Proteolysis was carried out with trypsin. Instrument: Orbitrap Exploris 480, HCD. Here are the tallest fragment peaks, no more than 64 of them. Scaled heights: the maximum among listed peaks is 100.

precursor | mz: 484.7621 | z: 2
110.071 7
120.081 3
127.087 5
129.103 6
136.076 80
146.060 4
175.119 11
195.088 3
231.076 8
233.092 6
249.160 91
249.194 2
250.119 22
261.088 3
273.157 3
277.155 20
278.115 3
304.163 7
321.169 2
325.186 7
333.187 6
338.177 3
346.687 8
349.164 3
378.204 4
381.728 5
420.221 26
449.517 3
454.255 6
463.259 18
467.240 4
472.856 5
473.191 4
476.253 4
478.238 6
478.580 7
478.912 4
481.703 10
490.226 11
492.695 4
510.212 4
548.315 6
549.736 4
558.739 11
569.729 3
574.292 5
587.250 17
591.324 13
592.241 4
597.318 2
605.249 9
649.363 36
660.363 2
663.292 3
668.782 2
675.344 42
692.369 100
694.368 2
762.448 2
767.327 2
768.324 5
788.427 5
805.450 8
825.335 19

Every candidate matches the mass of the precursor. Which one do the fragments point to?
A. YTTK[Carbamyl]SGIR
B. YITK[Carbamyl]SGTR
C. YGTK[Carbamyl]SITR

Answer: B

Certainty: 0.90
Peak annotations: imm. Y (136.076); y1 (175.119); a2 (249.160); internal TK[Carbamyl] (273.157); b2 (277.155); y3 (333.187); b6-H2O^2 (338.177); y6^2 (346.687); b3 (378.204); y4 (420.221); precursor-NH3^2 (476.253); y5-NH3 (574.292); y5 (591.324); b6-H2O (675.344); y6 (692.369); y7-NH3 (788.427); y7 (805.450)